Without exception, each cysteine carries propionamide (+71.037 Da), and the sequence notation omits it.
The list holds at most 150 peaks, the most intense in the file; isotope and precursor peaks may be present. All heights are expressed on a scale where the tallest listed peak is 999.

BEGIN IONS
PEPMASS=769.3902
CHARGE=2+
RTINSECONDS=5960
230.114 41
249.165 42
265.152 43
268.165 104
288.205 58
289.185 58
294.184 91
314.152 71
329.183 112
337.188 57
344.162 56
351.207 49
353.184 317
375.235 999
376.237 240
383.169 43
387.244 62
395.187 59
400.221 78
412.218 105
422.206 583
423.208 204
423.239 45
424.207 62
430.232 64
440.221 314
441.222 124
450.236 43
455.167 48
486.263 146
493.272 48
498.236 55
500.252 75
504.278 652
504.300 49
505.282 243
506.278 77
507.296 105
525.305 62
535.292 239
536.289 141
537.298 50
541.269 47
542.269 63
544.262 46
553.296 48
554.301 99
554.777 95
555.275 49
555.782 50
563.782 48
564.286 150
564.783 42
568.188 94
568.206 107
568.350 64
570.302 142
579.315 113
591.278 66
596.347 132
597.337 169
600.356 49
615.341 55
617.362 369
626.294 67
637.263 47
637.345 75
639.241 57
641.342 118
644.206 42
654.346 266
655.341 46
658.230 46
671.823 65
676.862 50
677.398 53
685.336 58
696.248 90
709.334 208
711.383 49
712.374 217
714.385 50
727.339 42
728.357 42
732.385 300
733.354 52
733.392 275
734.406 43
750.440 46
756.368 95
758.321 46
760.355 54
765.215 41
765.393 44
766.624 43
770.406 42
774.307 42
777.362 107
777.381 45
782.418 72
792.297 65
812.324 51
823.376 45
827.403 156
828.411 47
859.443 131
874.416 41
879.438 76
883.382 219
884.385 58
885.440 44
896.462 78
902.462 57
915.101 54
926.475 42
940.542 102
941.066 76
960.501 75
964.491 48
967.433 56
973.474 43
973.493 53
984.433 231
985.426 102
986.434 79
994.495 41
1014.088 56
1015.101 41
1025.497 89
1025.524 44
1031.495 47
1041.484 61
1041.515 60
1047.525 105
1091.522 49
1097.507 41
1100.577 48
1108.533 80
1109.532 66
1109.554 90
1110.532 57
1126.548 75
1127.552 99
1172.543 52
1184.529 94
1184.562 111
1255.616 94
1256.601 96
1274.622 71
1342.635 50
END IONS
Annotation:
y2 +VF	265.15
y3 +F	412.22
y6 +NET	756.37
y8 +VW	1041.52
b4	400.22
b6 +PV	596.35
b7 +W	782.42
b8 +N	896.46
b9 +E	1025.50
b10 +T	1126.55
b3-H2O	268.17
b6-NH3	579.32
b7-NH3	765.39
b8-NH3	879.44
b10-H2O	1108.53
b11-H2O	1255.62
b11-NH3	1256.60
a6	568.35
b10-H2O isotope	1109.53
b10-H2O 2nd isotope	1110.53
b10 isotope	1127.55
Candidate peptides:
1. ATLNPVWNETFVF [probable]
Chemical formula: C74H104N16O20
Calculated mass: 1536.7613 Da
Precursor error: +3.0 ppm
Backbone bonds with an ion: 8 of 12
Species: Homo sapiens
Measured neutral mass: 1536.766 Da
Peptide ends: one end was not made by the enzyme
Residues the ladder does not order: A1-N4, V12-F13

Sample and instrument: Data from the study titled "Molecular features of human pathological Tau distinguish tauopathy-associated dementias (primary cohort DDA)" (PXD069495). The sample comes from Homo sapiens. Recorded for this sample: material: cerebral cortex; clinical group: chronic traumatic encephalopathy; extract: sarkosyl-insoluble fraction. Digestion protease: trypsin. Analysis was carried out on timsTOF Pro.